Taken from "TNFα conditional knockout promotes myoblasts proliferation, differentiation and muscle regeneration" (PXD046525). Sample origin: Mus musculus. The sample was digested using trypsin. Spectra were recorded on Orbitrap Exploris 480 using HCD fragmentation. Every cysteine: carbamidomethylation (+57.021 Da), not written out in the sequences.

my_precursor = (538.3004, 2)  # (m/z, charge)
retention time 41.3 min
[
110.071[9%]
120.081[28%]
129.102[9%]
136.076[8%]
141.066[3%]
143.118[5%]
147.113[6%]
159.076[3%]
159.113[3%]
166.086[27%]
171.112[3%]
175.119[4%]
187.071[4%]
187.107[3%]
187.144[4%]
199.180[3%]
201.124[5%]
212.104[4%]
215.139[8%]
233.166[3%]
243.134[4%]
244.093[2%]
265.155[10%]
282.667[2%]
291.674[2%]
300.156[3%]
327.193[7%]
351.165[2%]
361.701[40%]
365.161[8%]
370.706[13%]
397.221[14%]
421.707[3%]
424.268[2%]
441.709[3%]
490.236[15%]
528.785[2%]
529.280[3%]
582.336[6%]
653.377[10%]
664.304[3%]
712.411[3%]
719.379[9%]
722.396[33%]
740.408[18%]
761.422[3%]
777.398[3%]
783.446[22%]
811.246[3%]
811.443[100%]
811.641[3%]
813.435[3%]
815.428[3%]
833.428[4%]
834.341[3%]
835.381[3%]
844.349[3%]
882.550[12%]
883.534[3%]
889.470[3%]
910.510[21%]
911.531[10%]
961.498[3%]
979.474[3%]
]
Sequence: RPAVSAASAVF - 0.99
Elemental formula: C48H78N14O14
Theoretical neutral mass: 1074.5822 Da
Error: +3.8 ppm
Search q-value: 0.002
Protein match: Solute carrier family 15 member 4 (Slc15a4, Q91W98)
Protein's organism: Mus musculus
Cleavage: one end was not made by the enzyme
Order taken from the database: R1-V4, S5-A6
Matched peaks:
* 166.086 = y1+
* 265.155 = y2+
* 424.268 = b4+
* 582.336 = b6+
* 291.674 = b6++
* 653.377 = b7+
* 327.193 = b7++
* 740.408 = b8+
* 370.706 = b8++
* 811.443 = b9+
* 910.510 = b10+
* 282.667 = b6-H2O++
* 722.396 = b8-H2O+
* 361.701 = b8-H2O++
* 397.221 = b9-H2O++
* 712.411 = a8+
* 783.446 = a9+
* 141.066 = internal-SA-H2O
* 143.118 = internal-AV-CO
* 159.076 = internal-SA
* 159.113 = internal-VS-CO
* 171.112 = internal-AV
* 187.107 = internal-VS
* 120.081 = imm. F